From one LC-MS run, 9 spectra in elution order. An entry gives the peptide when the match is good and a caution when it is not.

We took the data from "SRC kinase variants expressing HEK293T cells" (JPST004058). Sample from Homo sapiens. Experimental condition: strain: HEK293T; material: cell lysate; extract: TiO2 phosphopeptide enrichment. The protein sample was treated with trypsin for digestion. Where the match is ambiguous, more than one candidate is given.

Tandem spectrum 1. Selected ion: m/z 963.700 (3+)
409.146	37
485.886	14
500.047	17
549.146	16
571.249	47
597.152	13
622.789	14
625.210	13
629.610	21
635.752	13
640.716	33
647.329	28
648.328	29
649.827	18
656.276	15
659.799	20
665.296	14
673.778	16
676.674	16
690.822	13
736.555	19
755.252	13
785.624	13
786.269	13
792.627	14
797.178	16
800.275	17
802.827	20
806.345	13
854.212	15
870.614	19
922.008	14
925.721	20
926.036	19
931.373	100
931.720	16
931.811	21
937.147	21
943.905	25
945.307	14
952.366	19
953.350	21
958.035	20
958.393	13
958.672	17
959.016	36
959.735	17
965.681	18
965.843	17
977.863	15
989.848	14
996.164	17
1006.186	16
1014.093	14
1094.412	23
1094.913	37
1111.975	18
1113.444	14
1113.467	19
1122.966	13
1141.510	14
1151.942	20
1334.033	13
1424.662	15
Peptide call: GSGGGQGSNGQGSSSHSSGGNQC[+57.0215]S[+79.9663]GEGQGSR
Posterior probability: 0.45
Could also be: GSGGGQGSNGQGSSSHSSGGNQC[+57.0215]SGEGQGS[+79.9663]R (prob. 0.10)
Precursor neutral mass: 2888.078 Da
Matched peaks (top candidate): 958.035 -> precursor-NH3+++, 1094.412 -> y22++, 1094.913 -> y22++ M+1

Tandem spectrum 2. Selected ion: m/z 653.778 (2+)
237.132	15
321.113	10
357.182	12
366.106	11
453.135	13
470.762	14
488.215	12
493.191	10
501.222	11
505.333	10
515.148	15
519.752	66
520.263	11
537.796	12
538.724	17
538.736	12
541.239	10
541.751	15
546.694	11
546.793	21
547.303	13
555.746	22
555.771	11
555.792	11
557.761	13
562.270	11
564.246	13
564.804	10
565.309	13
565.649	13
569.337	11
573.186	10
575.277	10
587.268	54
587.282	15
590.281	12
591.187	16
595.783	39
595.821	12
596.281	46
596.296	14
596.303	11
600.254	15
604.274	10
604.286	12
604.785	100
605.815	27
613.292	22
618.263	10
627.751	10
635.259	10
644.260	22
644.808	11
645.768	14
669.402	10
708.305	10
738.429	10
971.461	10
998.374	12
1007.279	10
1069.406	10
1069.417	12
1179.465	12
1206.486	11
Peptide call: ST[+79.9663]PSSS[+79.9663]PSLRK
Posterior probability: 0.35
Could also be: ST[+79.9663]PSSSPS[+79.9663]LRK (prob. 0.20); S[+79.9663]TPSSS[+79.9663]PSLRK (prob. 0.15); S[+79.9663]TPSSSPS[+79.9663]LRK (prob. 0.10)
Precursor neutral mass: 1305.541 Da
Matched peaks (top candidate): 366.106 -> b3+, 453.135 -> b4+, 470.762 -> y9-H3PO4++, 519.752 -> y9++, 604.785 -> precursor-H3PO4++, 669.402 -> y6-H3PO4+

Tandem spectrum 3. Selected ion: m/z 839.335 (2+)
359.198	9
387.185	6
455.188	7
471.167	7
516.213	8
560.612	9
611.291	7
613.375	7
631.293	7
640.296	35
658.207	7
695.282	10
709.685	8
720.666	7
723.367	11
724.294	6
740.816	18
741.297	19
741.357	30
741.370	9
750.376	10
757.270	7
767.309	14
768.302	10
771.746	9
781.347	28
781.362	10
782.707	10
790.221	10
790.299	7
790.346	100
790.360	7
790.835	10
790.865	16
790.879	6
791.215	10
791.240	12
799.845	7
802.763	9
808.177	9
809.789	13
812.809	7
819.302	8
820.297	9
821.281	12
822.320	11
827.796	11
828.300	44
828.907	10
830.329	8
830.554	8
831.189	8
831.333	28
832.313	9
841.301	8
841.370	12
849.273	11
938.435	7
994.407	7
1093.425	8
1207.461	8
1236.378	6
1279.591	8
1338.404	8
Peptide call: SGSS[+79.9663]PGLRDGSGT[+79.9663]PSR
Posterior probability: 0.30
Could also be: SGSS[+79.9663]PGLRDGSGTPS[+79.9663]R (prob. 0.25); SGSS[+79.9663]PGLRDGS[+79.9663]GTPSR (prob. 0.15)
Precursor neutral mass: 1676.655 Da
Matched peaks (top candidate): 359.198 -> y3+, 455.188 -> b6-H3PO4+, 631.293 -> y12-H2O++, 640.296 -> y12++, 741.297 -> y7+, 767.309 -> y14++, 790.346 -> precursor-H3PO4++, 830.329 -> precursor-H2O++, 994.407 -> b10+, 1279.591 -> y12+

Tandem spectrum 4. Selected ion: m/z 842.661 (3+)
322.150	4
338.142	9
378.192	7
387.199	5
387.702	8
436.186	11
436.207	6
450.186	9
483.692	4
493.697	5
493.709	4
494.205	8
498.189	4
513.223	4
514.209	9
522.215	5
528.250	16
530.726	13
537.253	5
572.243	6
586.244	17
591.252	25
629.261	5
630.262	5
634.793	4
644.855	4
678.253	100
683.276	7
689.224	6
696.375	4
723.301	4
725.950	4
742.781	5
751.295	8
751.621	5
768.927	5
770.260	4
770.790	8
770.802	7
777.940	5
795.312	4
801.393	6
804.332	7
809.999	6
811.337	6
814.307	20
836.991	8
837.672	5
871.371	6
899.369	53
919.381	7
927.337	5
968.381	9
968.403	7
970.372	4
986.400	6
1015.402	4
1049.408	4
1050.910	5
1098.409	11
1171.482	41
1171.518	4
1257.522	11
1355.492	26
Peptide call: HEAPSS[+79.9663]PISGQPC[+57.0215]GDDQNAS[+79.9663]PSK
Posterior probability: 0.60
Could also be: HEAPS[+79.9663]SPISGQPC[+57.0215]GDDQNAS[+79.9663]PSK (prob. 0.20); HEAPSS[+79.9663]PISGQPC[+57.0215]GDDQNASPS[+79.9663]K (prob. 0.10)
Taxon: Homo sapiens | Precursor neutral mass: 2524.961 Da
Matched peaks (top candidate): 338.142 -> b3+, 450.186 -> b8++, 493.697 -> b9++, 498.189 -> y4+, 522.215 -> b10++, 537.253 -> b11-H3PO4++, 586.244 -> b11++, 591.252 -> b6-H3PO4+, 629.261 -> y12-H3PO4++, 678.253 -> y12++, 683.276 -> y6+, 689.224 -> b6+, 770.790 -> y14++, 801.393 -> b8-H3PO4+, 809.999 -> precursor-H3PO4+++, 811.337 -> y7+, 814.307 -> y15++, 836.991 -> precursor-NH3+++, 871.371 -> a8+, 899.369 -> b8+, 919.381 -> y17++, 968.381 -> b9-H2O+, 970.372 -> b18-H2O++, 986.400 -> b9+, 1049.408 -> b20-H3PO4++, 1098.409 -> y10+, 1171.482 -> b11+, 1257.522 -> y12-H3PO4+, 1355.492 -> y12+

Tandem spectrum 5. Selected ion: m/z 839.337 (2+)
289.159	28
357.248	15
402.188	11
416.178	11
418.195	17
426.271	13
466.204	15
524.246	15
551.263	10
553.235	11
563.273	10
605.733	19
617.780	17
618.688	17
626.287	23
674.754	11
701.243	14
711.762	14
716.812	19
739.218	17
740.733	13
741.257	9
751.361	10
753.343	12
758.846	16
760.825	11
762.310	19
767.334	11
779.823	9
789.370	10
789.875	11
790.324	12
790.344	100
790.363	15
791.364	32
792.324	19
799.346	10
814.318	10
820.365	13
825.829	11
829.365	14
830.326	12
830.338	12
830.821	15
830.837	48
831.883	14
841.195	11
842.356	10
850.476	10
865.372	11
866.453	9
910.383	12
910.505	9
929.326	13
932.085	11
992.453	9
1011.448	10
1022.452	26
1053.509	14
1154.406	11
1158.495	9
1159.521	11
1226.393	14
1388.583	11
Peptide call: SLEC[+57.0215]RS[+79.9663]DPES[+79.9663]PIK
Posterior probability: 0.80
Could also be: S[+79.9663]LEC[+57.0215]RSDPES[+79.9663]PIK (prob. 0.05)
Taxon: Homo sapiens | Precursor neutral mass: 1676.659 Da
Matched peaks (top candidate): 357.248 -> y3+, 426.271 -> y4-H3PO4+, 524.246 -> y4+, 674.754 -> y10++, 790.344 -> precursor-H3PO4++, 830.326 -> precursor-H2O++, 830.338 -> b7-H3PO4+, 830.821 -> precursor-NH3++, 865.372 -> y7+, 1154.406 -> b9+

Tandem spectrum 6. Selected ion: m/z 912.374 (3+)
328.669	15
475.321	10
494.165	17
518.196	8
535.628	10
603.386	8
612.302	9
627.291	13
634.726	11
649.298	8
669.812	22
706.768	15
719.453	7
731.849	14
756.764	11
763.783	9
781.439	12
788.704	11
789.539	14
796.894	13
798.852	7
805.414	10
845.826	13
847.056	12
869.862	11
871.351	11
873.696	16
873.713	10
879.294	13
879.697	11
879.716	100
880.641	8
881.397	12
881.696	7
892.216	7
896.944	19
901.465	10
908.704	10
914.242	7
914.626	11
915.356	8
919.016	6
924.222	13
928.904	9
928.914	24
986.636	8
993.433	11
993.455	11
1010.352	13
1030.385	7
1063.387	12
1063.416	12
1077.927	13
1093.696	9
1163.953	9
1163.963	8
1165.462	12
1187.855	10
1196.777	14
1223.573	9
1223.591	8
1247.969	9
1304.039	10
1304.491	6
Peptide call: KLS[+79.9663]S[+79.9663]SSEPYEEDEFNDDQSIKK
Posterior probability: 0.25
Could also be: KLS[+79.9663]SS[+79.9663]SEPYEEDEFNDDQSIKK (prob. 0.20); KLS[+79.9663]SSS[+79.9663]EPYEEDEFNDDQSIKK (prob. 0.20); KLSS[+79.9663]S[+79.9663]SEPYEEDEFNDDQSIKK (prob. 0.10)
Precursor neutral mass: 2734.100 Da
Matched peaks (top candidate): 475.321 -> y4+, 603.386 -> y5+, 612.302 -> y10++, 634.726 -> b10++, 669.812 -> y11++, 756.764 -> b12++, 798.852 -> y13++, 845.826 -> b14-H3PO4++, 879.294 -> b7+, 879.716 -> precursor-H3PO4+++, 928.914 -> y15++, 993.433 -> y16++, 1163.963 -> y19++, 1223.591 -> y10+

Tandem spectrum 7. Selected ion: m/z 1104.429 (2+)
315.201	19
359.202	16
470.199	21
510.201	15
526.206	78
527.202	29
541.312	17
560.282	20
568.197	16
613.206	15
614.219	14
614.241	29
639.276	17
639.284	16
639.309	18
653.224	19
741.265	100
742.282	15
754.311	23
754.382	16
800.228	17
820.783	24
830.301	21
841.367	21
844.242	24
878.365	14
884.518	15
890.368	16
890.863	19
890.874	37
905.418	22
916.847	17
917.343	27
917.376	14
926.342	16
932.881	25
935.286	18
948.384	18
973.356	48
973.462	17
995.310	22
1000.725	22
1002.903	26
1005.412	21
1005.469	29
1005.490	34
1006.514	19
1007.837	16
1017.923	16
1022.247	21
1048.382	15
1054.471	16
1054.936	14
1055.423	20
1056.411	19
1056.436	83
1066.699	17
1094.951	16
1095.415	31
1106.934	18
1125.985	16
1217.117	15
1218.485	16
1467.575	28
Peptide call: [-17.0265]-QDDSPSGASYGQDYDLS[+79.9663]PSR
Posterior probability: 0.85
Could also be: [-17.0265]-QDDSPSGASYGQDYDLSPS[+79.9663]R (prob. 0.05)
Share of listed intensity explained: 32% | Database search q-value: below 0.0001 | Taxon: Homo sapiens | Precursor neutral mass: 2206.843 Da
Matched peaks (top candidate): 359.202 -> y3+, 526.206 -> y4+, 541.312 -> y5-H3PO4+, 613.206 -> b6+, 639.284 -> y5+, 741.265 -> b8+, 754.311 -> y6+, 841.367 -> y16-H3PO4++, 890.368 -> y16++, 890.863 -> y16++ M+1, 917.376 -> y7+, 973.356 -> b10-H2O+, 1048.382 -> b11+, 1055.423 -> precursor-H3PO4++, 1095.415 -> precursor-H2O++, 1467.575 -> y12+

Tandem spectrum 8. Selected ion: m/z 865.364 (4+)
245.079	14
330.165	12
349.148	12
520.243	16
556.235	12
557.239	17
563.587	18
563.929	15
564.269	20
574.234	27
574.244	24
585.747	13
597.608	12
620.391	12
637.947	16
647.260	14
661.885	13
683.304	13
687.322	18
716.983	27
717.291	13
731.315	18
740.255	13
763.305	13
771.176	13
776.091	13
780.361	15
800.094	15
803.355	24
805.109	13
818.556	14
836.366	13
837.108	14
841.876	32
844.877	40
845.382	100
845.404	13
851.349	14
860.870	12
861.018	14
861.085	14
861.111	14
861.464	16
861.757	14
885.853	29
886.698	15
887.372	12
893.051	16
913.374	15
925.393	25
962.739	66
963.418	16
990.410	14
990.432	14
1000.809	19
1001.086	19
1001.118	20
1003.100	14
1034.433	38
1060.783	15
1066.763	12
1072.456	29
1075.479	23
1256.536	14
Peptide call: DELTDLDQS[+79.9663]NVTEETPEGEEHHPVADTENK
Posterior probability: 0.55
Could also be: DELTDLDQSNVTEET[+79.9663]PEGEEHHPVADTENK (prob. 0.20); DELTDLDQSNVT[+79.9663]EETPEGEEHHPVADTENK (prob. 0.15)
Taxon: Homo sapiens | Precursor neutral mass: 3457.427 Da
Matched peaks (top candidate): 245.079 -> b2+, 330.165 -> a3+, 556.235 -> b5-H2O+, 563.587 -> y15+++, 574.234 -> b5+, 683.304 -> y18+++, 687.322 -> b6+, 716.983 -> y19+++, 836.366 -> y15-NH3++, 844.877 -> y15++, 860.870 -> precursor-H2O++++, 861.111 -> precursor-NH3++++, 913.374 -> b8-NH3+, 1034.433 -> y27+++, 1066.763 -> b28+++

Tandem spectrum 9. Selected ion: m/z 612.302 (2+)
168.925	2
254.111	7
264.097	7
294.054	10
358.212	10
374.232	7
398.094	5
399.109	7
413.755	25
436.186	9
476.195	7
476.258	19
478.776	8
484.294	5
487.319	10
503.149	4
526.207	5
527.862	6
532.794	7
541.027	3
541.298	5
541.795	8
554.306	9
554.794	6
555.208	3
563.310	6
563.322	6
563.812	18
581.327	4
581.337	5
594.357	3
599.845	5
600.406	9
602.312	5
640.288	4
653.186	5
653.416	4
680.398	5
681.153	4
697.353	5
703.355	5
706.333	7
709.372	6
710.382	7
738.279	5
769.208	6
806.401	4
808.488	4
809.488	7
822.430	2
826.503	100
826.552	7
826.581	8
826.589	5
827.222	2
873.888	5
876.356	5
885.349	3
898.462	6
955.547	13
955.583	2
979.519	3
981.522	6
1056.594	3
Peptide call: S[+79.9663]TEPELIQVK
Posterior probability: 0.95
Share of listed intensity explained: 40% | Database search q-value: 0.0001 | Taxon: Homo sapiens | Precursor neutral mass: 1222.589 Da
Matched peaks: 398.094 -> b3+, 413.755 -> y7++, 487.319 -> y4+, 526.207 -> b5-H3PO4+, 563.310 -> precursor-H3PO4++, 581.327 -> PELIQ internal, 600.406 -> y5+, 680.398 -> PELIQV internal, 808.488 -> y7-H2O+, 809.488 -> y7-NH3+, 826.503 -> y7+, 955.547 -> y8+, 979.519 -> b9-H3PO4+, 1056.594 -> y9+